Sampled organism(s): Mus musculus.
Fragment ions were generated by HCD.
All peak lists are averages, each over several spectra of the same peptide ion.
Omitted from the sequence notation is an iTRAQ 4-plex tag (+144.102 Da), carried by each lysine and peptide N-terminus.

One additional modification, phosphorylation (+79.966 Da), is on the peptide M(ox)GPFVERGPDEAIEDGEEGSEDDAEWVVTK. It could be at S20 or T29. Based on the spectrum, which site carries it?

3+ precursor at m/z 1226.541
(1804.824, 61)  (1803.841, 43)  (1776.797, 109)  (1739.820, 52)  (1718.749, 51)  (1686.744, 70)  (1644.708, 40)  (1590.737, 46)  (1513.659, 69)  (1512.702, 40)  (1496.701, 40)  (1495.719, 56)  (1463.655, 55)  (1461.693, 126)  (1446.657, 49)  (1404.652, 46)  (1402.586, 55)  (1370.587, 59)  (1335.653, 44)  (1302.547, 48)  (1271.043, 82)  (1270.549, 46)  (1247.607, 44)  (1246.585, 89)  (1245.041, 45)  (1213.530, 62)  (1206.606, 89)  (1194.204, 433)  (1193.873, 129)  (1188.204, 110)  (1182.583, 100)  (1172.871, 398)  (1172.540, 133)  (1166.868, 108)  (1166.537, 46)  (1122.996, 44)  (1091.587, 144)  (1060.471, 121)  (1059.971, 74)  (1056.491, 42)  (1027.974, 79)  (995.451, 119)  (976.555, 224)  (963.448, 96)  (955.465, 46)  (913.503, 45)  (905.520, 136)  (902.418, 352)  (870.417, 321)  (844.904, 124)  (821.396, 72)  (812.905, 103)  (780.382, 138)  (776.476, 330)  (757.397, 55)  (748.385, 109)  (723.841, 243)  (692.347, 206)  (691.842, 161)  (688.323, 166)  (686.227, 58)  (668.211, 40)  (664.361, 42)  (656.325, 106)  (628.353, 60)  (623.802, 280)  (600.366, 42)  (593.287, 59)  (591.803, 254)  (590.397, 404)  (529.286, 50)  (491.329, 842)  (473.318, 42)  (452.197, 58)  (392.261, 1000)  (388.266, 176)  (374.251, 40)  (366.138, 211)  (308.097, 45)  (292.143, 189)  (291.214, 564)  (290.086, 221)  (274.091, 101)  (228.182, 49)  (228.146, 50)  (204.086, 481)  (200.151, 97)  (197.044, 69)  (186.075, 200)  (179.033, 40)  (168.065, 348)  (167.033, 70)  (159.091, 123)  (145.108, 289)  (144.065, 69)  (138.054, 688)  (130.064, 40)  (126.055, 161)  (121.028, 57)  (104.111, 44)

The ion evidence from y2 at 392.261, y3 at 491.329 and y4 at 590.397 matches a modified S20 and not a modification on T29. The modification resides on S20; written in full, M(ox)GPFVERGPDEAIEDGEEGS(ph)EDDAEWVVTK.

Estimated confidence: secure, 99%
Annotation: intact tag (145.108); immonium W (159.091); y1 (291.214); b1 (292.143); y2-H2O (374.251); y2 (392.261); y3-H2O (473.318); y3 (491.329); b4-CH4SO (529.286); y4 (590.397); b4 (593.287); b10++ (623.802); b5-CH4SO (628.353); a5 (664.361); b11++ (688.323); b5 (692.347); b12++ (723.841); b6-CH4SO (757.397); y5 (776.476); b13++ (780.382); b6 (821.396); b14++ (844.904); b15++ (902.418); y6 (905.520); b7-CH4SO (913.503); y7 (976.555); b17++ (995.451); b18++ (1059.971); b18++ M+1 (1060.471); y8 (1091.587); b20-H3PO4++ (1122.996); b10-CH4SO (1182.583); p-H3PO4+++ (1193.873); p-H3PO4+++ M+1 (1194.204); y9 (1206.606); b23-H3PO4++ (1302.547); y10 (1335.653); b25-H3PO4++ (1402.586); y12-H3PO4 (1461.693); y13-H3PO4 (1590.737); b15-CH4SO (1739.820); y15-H3PO4 (1776.797); b15 (1803.841); b15 M+1 (1804.824)